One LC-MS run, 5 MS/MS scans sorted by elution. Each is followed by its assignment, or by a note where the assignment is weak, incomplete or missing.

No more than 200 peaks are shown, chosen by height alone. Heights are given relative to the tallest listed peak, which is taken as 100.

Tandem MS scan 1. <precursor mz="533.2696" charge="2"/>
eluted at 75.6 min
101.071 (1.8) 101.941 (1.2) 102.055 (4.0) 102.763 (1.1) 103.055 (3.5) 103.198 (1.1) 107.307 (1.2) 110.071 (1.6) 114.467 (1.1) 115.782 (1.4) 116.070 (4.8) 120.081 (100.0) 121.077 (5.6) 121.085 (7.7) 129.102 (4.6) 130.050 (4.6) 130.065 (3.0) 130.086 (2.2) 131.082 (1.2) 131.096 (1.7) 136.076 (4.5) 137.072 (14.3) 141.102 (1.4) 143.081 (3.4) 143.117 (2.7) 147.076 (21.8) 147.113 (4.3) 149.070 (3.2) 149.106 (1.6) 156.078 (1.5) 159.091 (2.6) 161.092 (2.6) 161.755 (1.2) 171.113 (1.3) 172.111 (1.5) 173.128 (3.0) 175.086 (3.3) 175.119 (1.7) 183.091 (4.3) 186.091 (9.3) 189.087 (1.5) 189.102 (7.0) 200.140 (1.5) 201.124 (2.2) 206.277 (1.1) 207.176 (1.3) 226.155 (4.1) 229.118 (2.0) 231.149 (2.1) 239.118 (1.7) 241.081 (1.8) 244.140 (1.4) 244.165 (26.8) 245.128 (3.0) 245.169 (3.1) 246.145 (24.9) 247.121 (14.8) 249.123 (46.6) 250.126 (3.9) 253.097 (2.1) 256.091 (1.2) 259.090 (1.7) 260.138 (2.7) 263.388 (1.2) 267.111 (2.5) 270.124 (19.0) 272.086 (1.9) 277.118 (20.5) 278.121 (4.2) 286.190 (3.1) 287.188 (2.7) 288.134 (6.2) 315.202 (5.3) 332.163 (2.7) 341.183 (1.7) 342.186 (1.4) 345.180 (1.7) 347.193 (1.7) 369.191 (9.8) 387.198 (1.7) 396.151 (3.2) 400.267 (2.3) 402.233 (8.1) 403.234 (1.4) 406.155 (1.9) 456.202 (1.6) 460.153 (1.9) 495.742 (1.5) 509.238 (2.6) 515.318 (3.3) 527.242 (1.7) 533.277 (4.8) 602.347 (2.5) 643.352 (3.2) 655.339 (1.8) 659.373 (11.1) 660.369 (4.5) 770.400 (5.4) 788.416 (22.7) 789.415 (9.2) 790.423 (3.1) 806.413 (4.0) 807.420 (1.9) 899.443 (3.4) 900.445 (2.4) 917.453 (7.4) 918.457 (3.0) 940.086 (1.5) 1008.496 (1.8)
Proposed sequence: FEEGSISAPK isolated at M+1 (99%)
Interpreted peaks: imm. E 102.055; imm. F 120.081; imm. F isotope 121.085; y(1)-H2O 129.102; y(1)-NH3 130.086; y(1) 147.113; int SI-CO 173.128; int SI 201.124; y(2)-H2O 226.155; int EE-H2O 241.081; y(2) 244.165; y(2) isotope 245.169; a(2) 249.123; a(2) isotope 250.126; int EE 259.090; b(2) 277.118; b(2) isotope 278.121; y(3) 315.202; y(4) 402.233; y(4) isotope 403.234; b(3) 406.155; y(5) 515.318; y(6) 602.347; y(7) 659.373; y(8)-H2O 770.400; y(8) 788.416; y(8) isotope 789.415; y(8) 2nd isotope 790.423; y(9)-H2O 899.443; y(9)-H2O isotope 900.445; y(9) 917.453; y(9) isotope 918.457

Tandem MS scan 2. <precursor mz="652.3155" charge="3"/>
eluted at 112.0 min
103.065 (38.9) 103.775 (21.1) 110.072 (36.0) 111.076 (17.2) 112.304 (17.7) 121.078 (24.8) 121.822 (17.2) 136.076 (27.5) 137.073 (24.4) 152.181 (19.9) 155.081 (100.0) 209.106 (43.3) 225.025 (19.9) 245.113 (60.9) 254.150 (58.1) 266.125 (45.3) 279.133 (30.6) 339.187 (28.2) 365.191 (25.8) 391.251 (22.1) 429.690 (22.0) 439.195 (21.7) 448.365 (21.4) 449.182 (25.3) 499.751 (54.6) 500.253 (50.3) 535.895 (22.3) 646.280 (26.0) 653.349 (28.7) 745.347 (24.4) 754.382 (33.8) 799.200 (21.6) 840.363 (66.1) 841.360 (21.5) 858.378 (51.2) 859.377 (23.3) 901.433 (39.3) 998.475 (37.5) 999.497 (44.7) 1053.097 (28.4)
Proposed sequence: AGHVNYDTVPGVVYTHPE (90%)
Interpreted peaks: imm. H 110.072; imm. Y 136.076; int PG 155.081; y(2) 245.113; int VPG 254.150; b(3) 266.125; b(4) 365.191; b(8)++ 429.690; y(9)++ 499.751; y(9)++ isotope 500.253; y(5) 646.280; y(6) 745.347; b(8)-H2O 840.363; b(8)-H2O isotope 841.360; b(8) 858.378; b(8) isotope 859.377; y(8) 901.433; y(9) 998.475

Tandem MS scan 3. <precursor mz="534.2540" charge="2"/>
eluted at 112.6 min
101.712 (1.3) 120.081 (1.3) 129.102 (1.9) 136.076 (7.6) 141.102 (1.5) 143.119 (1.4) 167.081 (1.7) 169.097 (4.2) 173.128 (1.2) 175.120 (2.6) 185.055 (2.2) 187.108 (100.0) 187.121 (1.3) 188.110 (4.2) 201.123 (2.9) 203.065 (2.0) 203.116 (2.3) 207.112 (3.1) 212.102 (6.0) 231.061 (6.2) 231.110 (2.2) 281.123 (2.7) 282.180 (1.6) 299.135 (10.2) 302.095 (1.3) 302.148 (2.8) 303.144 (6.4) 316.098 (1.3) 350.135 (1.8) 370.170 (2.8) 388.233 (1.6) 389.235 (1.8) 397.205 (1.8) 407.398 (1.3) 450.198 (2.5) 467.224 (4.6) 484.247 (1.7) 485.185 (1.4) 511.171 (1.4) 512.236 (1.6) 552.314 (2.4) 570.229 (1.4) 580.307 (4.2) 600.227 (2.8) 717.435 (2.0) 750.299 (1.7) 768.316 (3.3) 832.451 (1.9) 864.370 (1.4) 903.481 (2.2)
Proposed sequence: DDAPNSPAIPA (99%)
Interpreted peaks: y(2)-H2O 169.097; y(2) 187.108; y(2) isotope 188.110; a(2) 203.065; int PN 212.102; b(2) 231.061; int PNS-H2O 281.123; y(3)-H2O 282.180; int PNS 299.135; b(3) 302.095; int APNS 370.170; int PNSPA 467.224; int PNSPAI 580.307; b(6) 600.227; b(8)-H2O 750.299; b(8) 768.316; b(9)-NH3 864.370

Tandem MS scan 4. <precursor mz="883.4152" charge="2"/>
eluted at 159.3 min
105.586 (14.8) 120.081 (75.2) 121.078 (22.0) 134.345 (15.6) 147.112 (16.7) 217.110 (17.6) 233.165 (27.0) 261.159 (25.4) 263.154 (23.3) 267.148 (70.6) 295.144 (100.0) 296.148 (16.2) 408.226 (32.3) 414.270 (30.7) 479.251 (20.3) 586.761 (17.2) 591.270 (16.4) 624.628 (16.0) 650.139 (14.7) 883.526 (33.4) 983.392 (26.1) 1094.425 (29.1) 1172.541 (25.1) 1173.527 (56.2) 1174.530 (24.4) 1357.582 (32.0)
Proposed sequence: FFIFVQNYDEEDAK isolated at M+1 (85%)
Interpreted peaks: imm. F 120.081; y(1) 147.112; int FI-CO 233.165; int FI 261.159; a(2) 267.148; b(2) 295.144; b(2) isotope 296.148; b(3) 408.226; y(5) 591.270; y(8) 983.392; y(9)-NH3 1094.425; y(11) 1357.582

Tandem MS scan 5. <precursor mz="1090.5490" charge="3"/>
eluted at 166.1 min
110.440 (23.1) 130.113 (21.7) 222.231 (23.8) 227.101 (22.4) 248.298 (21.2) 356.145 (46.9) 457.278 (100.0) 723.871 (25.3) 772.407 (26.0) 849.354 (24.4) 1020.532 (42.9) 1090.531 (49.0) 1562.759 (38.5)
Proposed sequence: AIQTGWLHPSINQFNPEESVTFDTVPNVK isolated at M+1 (55%); or AIQTGWLHPSINQFN[Deamidated]PEESVTFDTVPNVK (5%)
Interpreted peaks (best match): int PE 227.101; int PEE 356.145; y(4) 457.278; b(13)++ 723.871; y(7) 772.407; y(9) 1020.532

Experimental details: Derived from Physcomitrium patens. 15N metabolic labelling of protonema, mill homogenisation, SDS extraction, FASP tryptic digestion; nanoLC C18 50 cm gradient on Q Exactive Plus, positive mode, top-12 HCD data-dependent acquisition. Sample details: material: protonema; treatment: high light; time: 1 h; mixed genotypes: wild type background (plastid roGFP2 sensor line) and gr1 knockout. Proteolysis: trypsin. Peptide fragmentation: HCD.